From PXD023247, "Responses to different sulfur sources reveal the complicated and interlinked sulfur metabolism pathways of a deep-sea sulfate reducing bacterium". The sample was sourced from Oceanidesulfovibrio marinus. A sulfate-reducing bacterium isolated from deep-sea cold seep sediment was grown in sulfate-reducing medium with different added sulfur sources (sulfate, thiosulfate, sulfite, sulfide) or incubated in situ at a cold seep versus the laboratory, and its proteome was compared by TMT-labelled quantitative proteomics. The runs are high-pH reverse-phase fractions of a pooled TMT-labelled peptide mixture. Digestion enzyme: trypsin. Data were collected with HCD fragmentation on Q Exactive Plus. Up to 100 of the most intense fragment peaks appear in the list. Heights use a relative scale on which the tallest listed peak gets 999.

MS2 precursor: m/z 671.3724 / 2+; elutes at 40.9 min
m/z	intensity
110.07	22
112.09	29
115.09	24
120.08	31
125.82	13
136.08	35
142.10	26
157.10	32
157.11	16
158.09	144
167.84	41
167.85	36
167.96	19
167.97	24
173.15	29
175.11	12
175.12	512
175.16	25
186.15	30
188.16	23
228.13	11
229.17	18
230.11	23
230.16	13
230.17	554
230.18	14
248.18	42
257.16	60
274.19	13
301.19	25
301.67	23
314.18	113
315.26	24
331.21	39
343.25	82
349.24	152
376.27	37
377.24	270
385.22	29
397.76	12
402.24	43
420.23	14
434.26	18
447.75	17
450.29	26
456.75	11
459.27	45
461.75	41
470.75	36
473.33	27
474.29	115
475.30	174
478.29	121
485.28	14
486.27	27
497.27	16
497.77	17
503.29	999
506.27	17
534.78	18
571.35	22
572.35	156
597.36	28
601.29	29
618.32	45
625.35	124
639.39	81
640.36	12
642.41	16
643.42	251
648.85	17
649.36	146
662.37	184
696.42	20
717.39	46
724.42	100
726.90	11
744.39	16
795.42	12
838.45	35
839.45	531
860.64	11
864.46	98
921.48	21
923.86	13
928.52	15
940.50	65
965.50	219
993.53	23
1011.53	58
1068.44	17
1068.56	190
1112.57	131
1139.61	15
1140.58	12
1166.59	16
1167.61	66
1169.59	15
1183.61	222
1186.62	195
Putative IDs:
1. [TMT6plex]-FTFVDTAGVR (secure)
Error: +0.8 ppm | From protein: GTPase Der (der, A0ABX6NJX6) | Protein's organism: Oceanidesulfovibrio marinus | Precursor neutral mass: 1340.730 Da
Fragment ions: 503.29 [y5], 230.17 [whole tag], 839.45 [b5], 175.12 [y1], 377.24 [b1], 965.50 [y9], 1068.56 [b8], 662.37 [precursor-H2O^2], 349.24 [a1], 158.09 [y1-NH3], 625.35 [b3], 478.29 [b2], 314.18 [y3-NH3], 724.42 [b4], 864.46 [y8], 1167.61 [b9], 940.50 [b6], 257.16 [y2-NH3], 1011.53 [b7], 717.39 [y7], 618.32 [y6], 402.24 [y4], 331.21 [y3], 157.10 [internal-GV], 120.08 [Imm-F], 385.22 [y4-NH3], 601.29 [y6-NH3], 112.09 [Imm-R-NH3], 597.36 [a3], 486.27 [y5-NH3], 450.29 [a2], 230.11 [internal-TAG], 993.53 [b7-H2O], 696.42 [a4], 157.11 [y1-H2O], 485.28 [y5-H2O], 274.19 [y2], 228.13 [internal-AGV]